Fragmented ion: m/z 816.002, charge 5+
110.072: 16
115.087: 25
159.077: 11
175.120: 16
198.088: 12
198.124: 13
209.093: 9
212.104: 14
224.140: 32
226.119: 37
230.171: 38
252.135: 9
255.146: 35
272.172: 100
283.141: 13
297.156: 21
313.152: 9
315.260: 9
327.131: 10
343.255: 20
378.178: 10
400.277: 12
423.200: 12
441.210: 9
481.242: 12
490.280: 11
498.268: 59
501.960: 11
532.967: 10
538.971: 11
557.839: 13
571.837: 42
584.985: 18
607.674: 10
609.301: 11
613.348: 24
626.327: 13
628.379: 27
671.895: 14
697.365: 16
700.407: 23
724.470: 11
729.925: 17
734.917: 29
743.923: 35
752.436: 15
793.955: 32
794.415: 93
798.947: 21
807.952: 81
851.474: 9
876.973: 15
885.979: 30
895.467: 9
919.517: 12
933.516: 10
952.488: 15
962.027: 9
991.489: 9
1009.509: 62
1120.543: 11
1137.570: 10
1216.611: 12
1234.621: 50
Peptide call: no peptide assigned

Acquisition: Source organism: Mus musculus. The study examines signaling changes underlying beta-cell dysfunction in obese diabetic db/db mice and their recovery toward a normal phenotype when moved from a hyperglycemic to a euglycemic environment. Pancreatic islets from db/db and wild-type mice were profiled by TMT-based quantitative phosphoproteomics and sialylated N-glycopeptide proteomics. Experimental condition: strain: C57BL/6J; material: pancreatic islets.